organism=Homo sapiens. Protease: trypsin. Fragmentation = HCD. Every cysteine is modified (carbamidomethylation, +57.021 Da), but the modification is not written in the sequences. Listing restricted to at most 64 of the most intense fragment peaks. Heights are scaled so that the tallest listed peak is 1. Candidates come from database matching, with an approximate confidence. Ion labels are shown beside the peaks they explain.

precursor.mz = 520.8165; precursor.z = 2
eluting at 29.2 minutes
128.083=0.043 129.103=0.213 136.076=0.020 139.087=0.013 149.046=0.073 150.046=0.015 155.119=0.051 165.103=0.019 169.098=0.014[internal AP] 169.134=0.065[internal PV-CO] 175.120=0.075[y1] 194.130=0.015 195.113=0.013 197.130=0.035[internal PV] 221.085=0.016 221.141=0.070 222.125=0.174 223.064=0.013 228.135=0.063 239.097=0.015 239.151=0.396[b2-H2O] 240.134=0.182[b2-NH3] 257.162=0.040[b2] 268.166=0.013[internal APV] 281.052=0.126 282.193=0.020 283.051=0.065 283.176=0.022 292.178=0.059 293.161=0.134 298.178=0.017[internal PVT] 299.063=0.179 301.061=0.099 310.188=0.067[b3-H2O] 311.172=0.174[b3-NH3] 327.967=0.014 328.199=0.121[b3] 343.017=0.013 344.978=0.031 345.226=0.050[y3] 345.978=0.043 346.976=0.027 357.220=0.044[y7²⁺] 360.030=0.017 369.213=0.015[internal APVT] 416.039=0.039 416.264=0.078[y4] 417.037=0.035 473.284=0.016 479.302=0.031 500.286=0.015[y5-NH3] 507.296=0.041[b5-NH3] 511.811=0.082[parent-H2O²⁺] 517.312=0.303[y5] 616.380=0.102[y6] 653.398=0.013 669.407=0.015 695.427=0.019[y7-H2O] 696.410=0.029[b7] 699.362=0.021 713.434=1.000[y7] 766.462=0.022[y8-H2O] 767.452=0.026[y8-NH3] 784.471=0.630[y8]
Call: QKAPVTAGLR (0.99)
Modifications: none
Elemental formula: C45H81N15O13
Monoisotopic mass: 1039.6138 Da
Explained intensity: 66%
Bond coverage: 7 of 9
Source protein: Tyrosine-protein kinase ITK/TSK (ITK, Q08881)
Position in protein: 343-352
Organism: Homo sapiens
Order not fixed by the main ion series: Q1-K2, G8-L9